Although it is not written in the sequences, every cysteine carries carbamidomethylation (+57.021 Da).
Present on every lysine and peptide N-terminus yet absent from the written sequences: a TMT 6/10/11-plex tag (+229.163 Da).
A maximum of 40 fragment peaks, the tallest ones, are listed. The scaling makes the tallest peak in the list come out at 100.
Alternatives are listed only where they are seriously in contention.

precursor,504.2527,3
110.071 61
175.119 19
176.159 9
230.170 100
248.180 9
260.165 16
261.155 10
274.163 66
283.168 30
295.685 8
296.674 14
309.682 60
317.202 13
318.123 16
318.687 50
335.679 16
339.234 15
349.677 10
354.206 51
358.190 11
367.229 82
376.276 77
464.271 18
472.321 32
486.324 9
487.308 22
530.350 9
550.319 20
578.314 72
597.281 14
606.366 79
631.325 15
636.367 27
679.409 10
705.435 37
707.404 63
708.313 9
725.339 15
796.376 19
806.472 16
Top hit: SFNHAQYVCR
Posterior probability: 0.99
Mass error: +0.9 ppm; Explained intensity: 32%; Backbone bonds with an ion: 7 of 9; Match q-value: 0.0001; Stretches of unproven order: Y7-C9
Annotated peaks:
- 110.071: H immonium
- 175.119: y1
- 230.170: tag ion
- 317.202: b1
- 318.123: y2-NH3
- 349.677: b4-NH3²⁺
- 358.190: b4²⁺
- 464.271: b2
- 550.319: a3
- 578.314: b3
- 597.281: y4
- 708.313: y5-NH3
- 725.339: y5
- 796.376: y6

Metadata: The analysed material came from Sus scrofa domesticus. Conditions of this sample: material: lung tissue; tmt mix: control and hydrogen sulfide inhalation lung samples; fraction: fraction 4. Digestion enzyme: trypsin. Which instrument and fragmentation? Orbitrap Fusion Lumos and HCD.